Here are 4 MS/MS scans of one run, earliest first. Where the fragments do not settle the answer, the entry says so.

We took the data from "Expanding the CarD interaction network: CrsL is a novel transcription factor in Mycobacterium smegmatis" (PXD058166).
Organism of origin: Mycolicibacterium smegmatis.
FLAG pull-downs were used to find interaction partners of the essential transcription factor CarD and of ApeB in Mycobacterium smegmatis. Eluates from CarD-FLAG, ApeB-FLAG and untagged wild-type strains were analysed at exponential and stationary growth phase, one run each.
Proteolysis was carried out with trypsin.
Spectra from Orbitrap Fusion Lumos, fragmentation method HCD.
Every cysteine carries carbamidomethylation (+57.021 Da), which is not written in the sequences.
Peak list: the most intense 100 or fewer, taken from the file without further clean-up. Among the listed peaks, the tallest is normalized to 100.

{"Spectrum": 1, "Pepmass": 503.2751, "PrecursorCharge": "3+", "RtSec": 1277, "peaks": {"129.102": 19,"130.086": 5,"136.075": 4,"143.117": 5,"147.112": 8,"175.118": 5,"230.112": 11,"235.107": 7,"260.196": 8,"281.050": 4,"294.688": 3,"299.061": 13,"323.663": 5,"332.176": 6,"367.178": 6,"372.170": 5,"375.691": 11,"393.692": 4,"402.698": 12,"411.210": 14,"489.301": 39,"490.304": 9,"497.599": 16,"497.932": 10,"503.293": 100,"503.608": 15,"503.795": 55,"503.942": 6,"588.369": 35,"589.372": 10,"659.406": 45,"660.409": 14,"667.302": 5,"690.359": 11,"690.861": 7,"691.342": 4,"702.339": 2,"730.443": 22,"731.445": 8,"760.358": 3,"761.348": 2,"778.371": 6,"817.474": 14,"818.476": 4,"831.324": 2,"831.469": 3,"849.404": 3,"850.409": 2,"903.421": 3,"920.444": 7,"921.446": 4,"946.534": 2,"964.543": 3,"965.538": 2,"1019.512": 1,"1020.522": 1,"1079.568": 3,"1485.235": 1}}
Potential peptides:
#1 KGDKDFSAAVTQIK, probability 99%
Fragment annotation: 659.41 = y6 | 489.30 = y4 | 588.37 = y5 | 730.44 = y7 | 129.10 = y1-H2O | 497.60 = precursor-NH3+++ | 660.41 = y6 iso1 | 817.47 = y8 | 690.36 = y13++ | 230.11 = int(TQ) | 589.37 = y5 iso1 | 497.93 = precursor-NH3+++ iso1 | 490.30 = y4 iso1 | 147.11 = y1 | 731.45 = y7 iso1 | 260.20 = y2 | 690.86 = y13++ iso1 | 920.44 = b9 | 235.11 = int(FS) | 778.37 = b7 | 130.09 = y1-NH3 | 691.34 = b6 | 818.48 = y8 iso1 | 921.45 = b9 iso1 | 964.54 = y9 | 849.40 = b8 | 1079.57 = y10 | 294.69 = y5++ | 903.42 = b9-NH3 | 760.36 = b7-H2O | 761.35 = b7-NH3 | 850.41 = b8 iso1 | 965.54 = y9 iso1 | 946.53 = y9-H2O | 1019.51 = b10 | 1020.52 = b10 iso1

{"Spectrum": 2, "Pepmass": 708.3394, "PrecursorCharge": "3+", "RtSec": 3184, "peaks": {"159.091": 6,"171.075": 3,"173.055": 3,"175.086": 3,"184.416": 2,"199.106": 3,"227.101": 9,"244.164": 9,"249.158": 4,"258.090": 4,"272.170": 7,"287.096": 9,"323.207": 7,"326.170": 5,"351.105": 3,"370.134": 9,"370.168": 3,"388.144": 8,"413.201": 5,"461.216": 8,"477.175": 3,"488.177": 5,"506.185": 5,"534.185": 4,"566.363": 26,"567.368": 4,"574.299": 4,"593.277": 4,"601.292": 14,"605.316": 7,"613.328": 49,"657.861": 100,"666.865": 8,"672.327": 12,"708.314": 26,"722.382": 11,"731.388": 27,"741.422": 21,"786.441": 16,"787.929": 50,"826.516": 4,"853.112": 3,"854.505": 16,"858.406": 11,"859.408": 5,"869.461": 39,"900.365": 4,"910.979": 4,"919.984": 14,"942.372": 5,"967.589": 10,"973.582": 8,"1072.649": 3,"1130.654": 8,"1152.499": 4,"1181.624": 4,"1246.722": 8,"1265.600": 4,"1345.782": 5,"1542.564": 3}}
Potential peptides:
#1 M(+15.99)SDPWTHAPILWAAEEPR, probability 90%
Fragment annotation: 601.29 = y5 | 672.33 = y6 | 858.41 = y7 | 272.17 = y2 | 159.09 = imm(W) | 942.37 = b8 | 859.41 = y7 iso1 | 1181.62 = y10 | 1265.60 = b11 | 1152.50 = b10 | 171.08 = b2-CH4SO

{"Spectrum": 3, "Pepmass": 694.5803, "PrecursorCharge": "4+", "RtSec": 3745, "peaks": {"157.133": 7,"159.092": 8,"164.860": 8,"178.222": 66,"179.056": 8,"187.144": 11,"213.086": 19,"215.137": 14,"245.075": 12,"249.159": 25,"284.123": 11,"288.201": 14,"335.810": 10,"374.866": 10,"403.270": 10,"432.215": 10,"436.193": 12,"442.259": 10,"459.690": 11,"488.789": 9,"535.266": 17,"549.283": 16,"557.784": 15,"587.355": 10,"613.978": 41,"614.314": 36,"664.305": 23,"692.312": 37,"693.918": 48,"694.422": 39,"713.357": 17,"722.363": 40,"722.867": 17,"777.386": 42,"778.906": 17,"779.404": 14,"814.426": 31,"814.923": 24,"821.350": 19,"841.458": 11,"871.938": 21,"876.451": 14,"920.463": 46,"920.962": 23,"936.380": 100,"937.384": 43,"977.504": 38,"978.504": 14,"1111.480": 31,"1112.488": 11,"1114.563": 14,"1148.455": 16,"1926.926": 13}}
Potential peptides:
#1 SRFWDEDPDAIDTLHTVLEVTCR, probability 99%
Fragment annotation: 936.38 = b7 | 920.46 = y16++ | 937.38 = b7 iso1 | 777.39 = y6 | 613.98 = y16+++ | 722.36 = y12++ | 977.50 = y8 | 692.31 = b5 | 614.31 = y16+++ iso1 | 814.43 = y14++ | 814.92 = y14++ iso1 | 920.96 = y16++ iso1 | 664.31 = y5 | 871.94 = y15++ | 213.09 = int(DP) | 821.35 = b6 | 778.91 = y13++ | 722.87 = y12++ iso1 | 535.27 = y4 | 713.36 = y12-H2O++ | 1148.46 = b9 | 557.78 = y9++ | 215.14 = int(TL) | 1114.56 = y9 | 978.50 = y8 iso1 | 876.45 = y7 | 779.40 = y13++ iso1 | 245.08 = int(DE) | 436.19 = y3 | 459.69 = b7-H2O++ | 187.14 = int(TL-CO) | 284.12 = int(PDA) | 159.09 = imm(W)

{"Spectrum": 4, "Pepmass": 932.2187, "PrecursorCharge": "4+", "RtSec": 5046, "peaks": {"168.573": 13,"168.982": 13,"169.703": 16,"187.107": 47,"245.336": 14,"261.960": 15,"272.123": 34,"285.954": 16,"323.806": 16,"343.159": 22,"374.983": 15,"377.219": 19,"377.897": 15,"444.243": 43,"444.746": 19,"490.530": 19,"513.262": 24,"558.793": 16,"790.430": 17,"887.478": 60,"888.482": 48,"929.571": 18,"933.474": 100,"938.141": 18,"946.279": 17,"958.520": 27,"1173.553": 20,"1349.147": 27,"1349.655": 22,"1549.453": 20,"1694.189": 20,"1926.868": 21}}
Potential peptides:
#1 DVGAAVLAAYVYSLDNTRLWSNLDCAPSNETLVK, probability 60%
Fragment annotation: 887.48 = y8 | 888.48 = y8 iso1 | 187.11 = a2 | 444.24 = y8++ | 272.12 = b3 | 958.52 = y9 | 513.26 = b6 | 343.16 = b4 | 444.75 = y8++ iso1 | 790.43 = y7